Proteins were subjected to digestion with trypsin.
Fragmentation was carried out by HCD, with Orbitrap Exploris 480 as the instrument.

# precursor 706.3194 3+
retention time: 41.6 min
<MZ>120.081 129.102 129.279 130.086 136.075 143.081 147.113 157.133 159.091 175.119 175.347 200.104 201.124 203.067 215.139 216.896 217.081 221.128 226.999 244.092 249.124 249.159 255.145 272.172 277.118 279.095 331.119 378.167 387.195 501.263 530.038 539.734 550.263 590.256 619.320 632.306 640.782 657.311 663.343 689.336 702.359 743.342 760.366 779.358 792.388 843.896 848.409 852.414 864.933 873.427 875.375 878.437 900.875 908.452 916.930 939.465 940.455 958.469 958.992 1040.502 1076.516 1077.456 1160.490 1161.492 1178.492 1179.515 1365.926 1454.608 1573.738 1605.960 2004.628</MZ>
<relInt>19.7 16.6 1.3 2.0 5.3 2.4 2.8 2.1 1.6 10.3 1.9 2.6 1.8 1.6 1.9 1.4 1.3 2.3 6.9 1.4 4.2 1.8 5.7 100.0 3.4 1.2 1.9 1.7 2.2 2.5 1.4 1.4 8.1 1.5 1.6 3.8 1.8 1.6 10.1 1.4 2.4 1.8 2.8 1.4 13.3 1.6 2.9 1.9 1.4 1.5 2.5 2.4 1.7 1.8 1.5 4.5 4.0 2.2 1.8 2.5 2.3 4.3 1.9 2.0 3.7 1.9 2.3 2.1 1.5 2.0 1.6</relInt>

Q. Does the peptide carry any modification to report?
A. No, nothing to report.

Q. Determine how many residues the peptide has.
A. 18 residues long.

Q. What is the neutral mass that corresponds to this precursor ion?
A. The calculation (m/z − 1.00728) × 3 returns 2115.936 Da.

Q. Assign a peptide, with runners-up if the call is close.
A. VKDASMQDSDTFEIYDPR (98%)

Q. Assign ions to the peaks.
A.
120.081: imm F
136.075: imm Y
175.119: y1
203.067: DS internal
217.081: DT internal
221.128: TF-CO internal
244.092: QD internal
249.124: TF internal
255.145: y2-NH3
272.172: y2
277.118: FE internal
279.095: YD internal
378.167: TFE internal
387.195: y3
501.263: b5
550.263: y4
632.306: b6
663.343: y5
760.366: b7
792.388: y6
939.465: y7
1040.502: y8
1077.456: b10
1160.490: b11-H2O
1161.492: b11-H2O 13C
1178.492: b11
1454.608: b13